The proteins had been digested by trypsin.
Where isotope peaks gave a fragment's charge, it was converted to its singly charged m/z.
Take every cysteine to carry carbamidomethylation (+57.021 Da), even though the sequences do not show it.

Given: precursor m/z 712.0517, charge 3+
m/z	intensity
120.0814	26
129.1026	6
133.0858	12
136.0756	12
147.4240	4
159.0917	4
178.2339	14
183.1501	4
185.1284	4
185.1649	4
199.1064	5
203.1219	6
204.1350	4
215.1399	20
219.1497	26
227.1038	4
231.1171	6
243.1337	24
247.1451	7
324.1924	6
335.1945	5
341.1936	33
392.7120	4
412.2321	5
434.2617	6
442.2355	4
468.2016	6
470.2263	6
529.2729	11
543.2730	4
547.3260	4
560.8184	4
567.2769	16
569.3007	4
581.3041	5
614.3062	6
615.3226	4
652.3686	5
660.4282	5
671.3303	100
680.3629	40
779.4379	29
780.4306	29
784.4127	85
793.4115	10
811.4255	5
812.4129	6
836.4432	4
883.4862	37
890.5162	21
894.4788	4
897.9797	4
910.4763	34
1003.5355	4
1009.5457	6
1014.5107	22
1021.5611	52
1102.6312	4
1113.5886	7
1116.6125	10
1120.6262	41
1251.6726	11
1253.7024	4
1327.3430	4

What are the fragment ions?
204.14 (y2 +GK), 341.19 (y3 +H), 412.23 (y4 +A), 543.27 (y5 +M), 614.31 (y6 +A), 671.33 (y7 +G), 784.41 (y8 +I), 392.71 (y8(2+)), 883.49 (y9 +V), 1113.59 (y11 +VM), 243.13 (b2 +EL), 811.43 (b7), 1021.56 (b9 +PI), 1120.63 (b10 +V), 560.82 (b10(2+)), 1251.67 (b11 +M), 129.10 (y1-H2O), 324.19 (b3-H2O), 793.41 (b7-H2O), 1003.54 (b9-H2O), 1102.63 (b10-H2O), 215.14 (a2), 199.11 (int. EP-CO), 203.12 (int. VM-CO), 227.10 (int. EP), 231.12 (int. VM), 470.23 (int. PKDE), 567.28 (int. PKDEP), 680.36 (int. PKDEPI)

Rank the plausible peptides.
ELVPKDEPIVMVIGAMAHGK
Certainty: almost certain

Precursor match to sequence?
From the calculated m/z, 712.0515, an error of +0.3 ppm follows.

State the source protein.
18S rRNA (pseudouridine-N1)-methyltransferase (LOC118262570, A0A2H1W0H8, Spodoptera frugiperda), residues 180 to 199 (not unique: other genes encoding it, 1).